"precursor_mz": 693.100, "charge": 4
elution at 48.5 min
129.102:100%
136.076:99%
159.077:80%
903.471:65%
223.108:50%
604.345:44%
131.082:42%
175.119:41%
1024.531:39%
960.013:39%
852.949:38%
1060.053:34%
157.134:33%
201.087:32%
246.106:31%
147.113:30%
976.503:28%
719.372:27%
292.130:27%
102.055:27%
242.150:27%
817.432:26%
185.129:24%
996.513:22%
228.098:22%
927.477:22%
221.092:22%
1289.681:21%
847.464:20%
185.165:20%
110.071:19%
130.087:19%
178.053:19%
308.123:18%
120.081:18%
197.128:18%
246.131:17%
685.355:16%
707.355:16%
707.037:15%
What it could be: {"TGSYGALAEITASKEGQKEKDTAGVTR with an M+1 precursor": 0.90}
Mods: none
Chemical formula: C116H194N34O44
Theoretical neutral mass: 2767.3988 Da
Share of listed intensity explained: 70%
Bond coverage: 14 of 26
From protein: Protein phosphatase 1 regulatory subunit 12A (PPP1R12A, O14974)
Location: 443-469
Stretches of unproven order: T1-G2, Y4-L7, S13-E15, G16-K18, T22-T26
Labelled peaks:
* 102.055 = immonium E
* 131.082 = a2
* 136.076 = immonium Y
* 157.134 = internal AL-28
* 159.077 = b2
* 175.119 = y1
* 185.129 = internal AL
* 201.087 = internal AE
* 221.092 = internal YG
* 228.098 = b3-18
* 242.150 = internal GAL
* 246.106 = b3
* 292.130 = internal YGA
* 308.123 = internal GSY
* 604.345 = y6
* 707.037 = y20^3+
* 719.372 = y7
* 817.432 = y15^2+
* 847.464 = y8
* 852.949 = y16^2+
* 903.471 = y17^2+
* 960.013 = y18^2+
* 976.503 = y9
* 1024.531 = y19^2+
* 1060.053 = y20^2+
* 1289.681 = y12

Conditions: The origin of the sample is Homo sapiens. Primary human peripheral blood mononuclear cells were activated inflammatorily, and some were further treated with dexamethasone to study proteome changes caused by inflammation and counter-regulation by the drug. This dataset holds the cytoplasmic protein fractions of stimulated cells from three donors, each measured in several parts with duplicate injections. Cytoplasmic protein fraction of PBMCs, tryptic digestion, shotgun LC-MS/MS on a Q Exactive. Experimental condition: material: peripheral blood mononuclear cells; treatment: inflammatory stimulation; extract: cytoplasmic protein fraction; method: Q Exactive, shotgun LC-MS/MS. The proteins underwent trypsin digestion. Fragment ions were generated by HCD.